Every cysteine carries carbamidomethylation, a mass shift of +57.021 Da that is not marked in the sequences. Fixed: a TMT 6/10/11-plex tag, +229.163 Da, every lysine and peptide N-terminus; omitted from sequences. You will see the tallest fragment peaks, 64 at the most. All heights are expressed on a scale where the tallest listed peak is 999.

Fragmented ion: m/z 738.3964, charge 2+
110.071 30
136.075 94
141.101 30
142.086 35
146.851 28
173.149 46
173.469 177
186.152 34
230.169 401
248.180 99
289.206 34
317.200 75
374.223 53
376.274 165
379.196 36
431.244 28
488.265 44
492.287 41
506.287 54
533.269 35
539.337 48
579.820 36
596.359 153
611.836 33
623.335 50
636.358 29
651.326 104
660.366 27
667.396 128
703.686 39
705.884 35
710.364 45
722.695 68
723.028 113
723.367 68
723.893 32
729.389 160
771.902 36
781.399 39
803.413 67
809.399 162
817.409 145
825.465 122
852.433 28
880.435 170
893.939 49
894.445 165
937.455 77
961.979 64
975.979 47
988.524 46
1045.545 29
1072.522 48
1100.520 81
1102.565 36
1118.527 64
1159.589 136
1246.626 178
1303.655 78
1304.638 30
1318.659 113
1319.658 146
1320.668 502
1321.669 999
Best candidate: SGGGYSAAGYK (99%)
PTMs: only the fixed ones | Chemical formula: C60[13C]8H104N14[15N]2O20 | Intensity explained: 39% | Cleavages seen: 9 of 10 | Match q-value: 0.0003 | From protein: Secreted protein (CTHT_0071970, G0SFS7) | Observed mass: 1474.778 Da
Assigned peaks: 136.08 -> Imm-Y | 230.17 -> intact tag | 289.21 -> a1 | 317.20 -> b1 | 374.22 -> b2 | 376.27 -> y1 | 431.24 -> b3 | 488.27 -> b4 | 539.34 -> y2 | 596.36 -> y3 | 623.34 -> a5 | 651.33 -> b5 | 667.40 -> y4 | 729.39 -> p-H2O^2 | 781.40 -> a7 | 809.40 -> b7 | 825.47 -> y6 | 852.43 -> a8 | 880.44 -> b8 | 937.46 -> b9 | 988.52 -> y7 | 1045.55 -> y8 | 1072.52 -> a10 | 1100.52 -> b10 | 1102.57 -> y9 | 1159.59 -> y10

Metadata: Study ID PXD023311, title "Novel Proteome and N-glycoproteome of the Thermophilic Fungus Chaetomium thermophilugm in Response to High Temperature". Sample source (organism): Thermochaetoides thermophila. Experimental condition: strain: CGMCC 3.17990; material: mycelium; medium: CCM medium; time: 3 days growth; temperature: 30, 50 and 55 °C mixed in one TMT set; fraction: 12. The protein sample was treated with trypsin for digestion. Run on Q Exactive Plus, fragmented with HCD.